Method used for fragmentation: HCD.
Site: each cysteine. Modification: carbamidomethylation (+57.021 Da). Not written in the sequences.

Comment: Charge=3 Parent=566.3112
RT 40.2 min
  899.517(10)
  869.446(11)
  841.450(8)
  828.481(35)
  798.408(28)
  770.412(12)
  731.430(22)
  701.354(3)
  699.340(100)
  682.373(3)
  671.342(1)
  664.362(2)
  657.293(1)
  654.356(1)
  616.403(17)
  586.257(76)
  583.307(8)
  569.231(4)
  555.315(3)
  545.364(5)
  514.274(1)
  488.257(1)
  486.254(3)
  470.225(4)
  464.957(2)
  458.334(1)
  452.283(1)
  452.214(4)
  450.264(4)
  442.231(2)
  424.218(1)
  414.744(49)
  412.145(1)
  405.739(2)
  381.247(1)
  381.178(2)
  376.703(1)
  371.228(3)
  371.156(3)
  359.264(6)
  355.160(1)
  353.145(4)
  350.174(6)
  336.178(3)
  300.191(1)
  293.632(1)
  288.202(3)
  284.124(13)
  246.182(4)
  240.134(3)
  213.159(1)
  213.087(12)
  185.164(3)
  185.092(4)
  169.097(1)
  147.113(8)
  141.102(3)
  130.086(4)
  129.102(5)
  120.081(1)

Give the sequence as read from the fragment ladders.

At charge 3+, a precursor m/z of 566.3112 gives a neutral mass of 1695.912 Da.

Start at 19.018 (water plus a proton) and follow the y series from the C-terminus:
y1 147.113: +128.095 = K
y2 246.182: +99.069 = V
y3 359.264: +113.082 = L/I
y4 458.334: +99.070 = V
y5 545.364: +87.030 = S
y6 616.403: +71.039 = A
y7 731.430: +115.027 = D
y8 828.481: +97.051 = P
y9 899.517: +71.036 = A
Final y -> MH+: 797.40 = unidentified residues

b series (read from the N-terminus; start 1.007, a proton):
b 586.257: +585.250 = unidentified residues
b 699.340: +113.083 = L/I
b 798.408: +99.068 = V
b 869.446: +71.038 = A

Putting the steps together: <gap 585.250>LVAPDASVLVK. This is not a full sequence. I and L are not distinguished.

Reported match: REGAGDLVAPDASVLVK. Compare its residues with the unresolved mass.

The gap of 585.250 is REGAGD, calculated 585.251.
Total: 1695.916 Da calculated, 1695.912 Da from the precursor.

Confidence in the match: 99%
Peak labels: 147.11 y1 +K, 246.18 y2 +V, 359.26 y3 +L, 458.33 y4 +V, 545.36 y5 +S, 616.40 y6 +A, 731.43 y7 +D, 828.48 y8 +P, 414.74 y8^2, 899.52 y9 +A, 450.26 y9^2, 514.27 y16^3, 586.26 b6, 293.63 b6^2, 699.34 b7 +L, 350.17 b7^2, 798.41 b8 +V, 869.45 b9 +A, 129.10 y1-H2O, 130.09 y1-NH3, 300.19 y6-NH3^2, 405.74 y8-H2O^2, 569.23 b6-NH3, 671.34 a7, 770.41 a8, 841.45 a9, 141.10 internal-AP-CO, 169.10 internal-AP, 185.09 internal-PD-CO, 185.16 internal-LV-CO, 213.09 internal-PD, 213.16 internal-LV, 284.12 internal-APD, 355.16 internal-APDA, 371.16 internal-PDAS, 371.23 internal-ASVL, 381.25 internal-LVAP, 470.23 internal-PDASV, 583.31 internal-PDASVL